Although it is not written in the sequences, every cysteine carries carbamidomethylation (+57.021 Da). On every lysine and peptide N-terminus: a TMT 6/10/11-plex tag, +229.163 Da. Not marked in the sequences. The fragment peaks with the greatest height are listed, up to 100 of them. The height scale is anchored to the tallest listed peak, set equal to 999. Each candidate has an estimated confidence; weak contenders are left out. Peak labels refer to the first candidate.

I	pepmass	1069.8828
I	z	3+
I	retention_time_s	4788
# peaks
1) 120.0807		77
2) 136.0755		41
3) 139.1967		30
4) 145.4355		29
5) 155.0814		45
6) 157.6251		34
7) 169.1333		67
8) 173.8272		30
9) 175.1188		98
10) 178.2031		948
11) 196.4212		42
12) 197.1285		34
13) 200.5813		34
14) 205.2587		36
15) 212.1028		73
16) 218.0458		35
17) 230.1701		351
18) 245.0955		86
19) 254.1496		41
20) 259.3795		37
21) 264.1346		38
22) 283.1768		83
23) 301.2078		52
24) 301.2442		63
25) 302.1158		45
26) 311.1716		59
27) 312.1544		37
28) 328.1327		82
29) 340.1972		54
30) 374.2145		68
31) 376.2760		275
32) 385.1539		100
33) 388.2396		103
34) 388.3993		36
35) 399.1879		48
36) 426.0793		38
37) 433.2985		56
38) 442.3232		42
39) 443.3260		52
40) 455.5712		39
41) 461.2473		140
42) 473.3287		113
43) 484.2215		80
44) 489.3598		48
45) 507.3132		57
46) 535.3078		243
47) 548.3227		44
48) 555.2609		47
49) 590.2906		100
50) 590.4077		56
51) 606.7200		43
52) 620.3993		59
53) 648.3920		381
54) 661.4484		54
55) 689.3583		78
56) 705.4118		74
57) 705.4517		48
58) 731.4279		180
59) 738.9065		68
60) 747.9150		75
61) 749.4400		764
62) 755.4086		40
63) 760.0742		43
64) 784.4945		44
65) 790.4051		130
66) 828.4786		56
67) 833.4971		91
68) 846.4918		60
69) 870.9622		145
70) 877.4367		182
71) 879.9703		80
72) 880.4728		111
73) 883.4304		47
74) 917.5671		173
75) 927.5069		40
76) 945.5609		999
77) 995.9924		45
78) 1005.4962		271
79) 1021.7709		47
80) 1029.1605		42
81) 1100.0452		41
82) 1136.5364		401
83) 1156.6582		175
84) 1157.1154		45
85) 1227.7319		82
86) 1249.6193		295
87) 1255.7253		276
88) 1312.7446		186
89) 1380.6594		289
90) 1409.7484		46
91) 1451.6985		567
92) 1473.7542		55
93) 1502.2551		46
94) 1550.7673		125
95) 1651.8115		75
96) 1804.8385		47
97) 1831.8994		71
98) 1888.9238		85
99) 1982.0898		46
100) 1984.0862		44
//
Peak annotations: 175.1188 = y1 +R; 374.2145 = y3 +AQ; 461.2473 = y4 +S; 590.2906 = y5 +E; 689.3583 = y6 +V; 790.4051 = y7 +T; 877.4367 = y8 +S; 1005.4962 = y9 +Q; 1136.5364 = y10 +M; 1249.6193 = y11 +L; 1380.6594 = y12 +M; 1451.6985 = y13 +A; 1550.7673 = y14 +V; 1651.8115 = y15 +T; 301.2078 = b1 +A; 388.2396 = b2 +S; 535.3078 = b3 +F; 648.3920 = b4 +I; 749.4400 = b5 +T; 846.4918 = b6 +P; 945.5609 = b7 +V; 1156.6582 = b10 +PGG; 1255.7253 = b11 +V; 1312.7446 = b12 +G; 1831.8994 = y17-64; 1888.9238 = y18-64; 731.4279 = b5-18; 828.4786 = b6-18; 507.3132 = a3; 620.3993 = a4; 917.5671 = a7; 1227.7319 = a11; 155.0814 = internal-PG; 169.1333 = internal-PV-28; 197.1285 = internal-PV; 212.1028 = internal-PGG; 245.0955 = internal-PM(ox); 254.1496 = internal-VPG; 302.1158 = internal-GPM(ox); 311.1716 = internal-VPGG; 120.0807 = F immonium; 230.1701 = intact tag
Plausible peptides: {"ASFITPVPGGVGPM(ox)TVAMLMQSTVESAQR": "firm"}
Mods: oxidation on M14
Molecular formula: C136[13C]4H232N35[15N]O43S3
Mass error: -2.3 ppm
Backbone bonds with an ion: 24 of 28
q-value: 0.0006

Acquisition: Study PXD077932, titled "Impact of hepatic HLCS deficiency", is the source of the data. Sampled organism(s): Mus musculus. Conditions of this sample: run type: fraction series; material: liver; genotype: Hlcs floxed; time: 24 h fasted; tmt mix: eGFP-injected control and iCre-injected Hlcs liver knockout; fraction: 12. The peptides come from proteins digested with trypsin. The mass spectrometer used was Orbitrap Fusion Lumos, with HCD as the fragmentation method.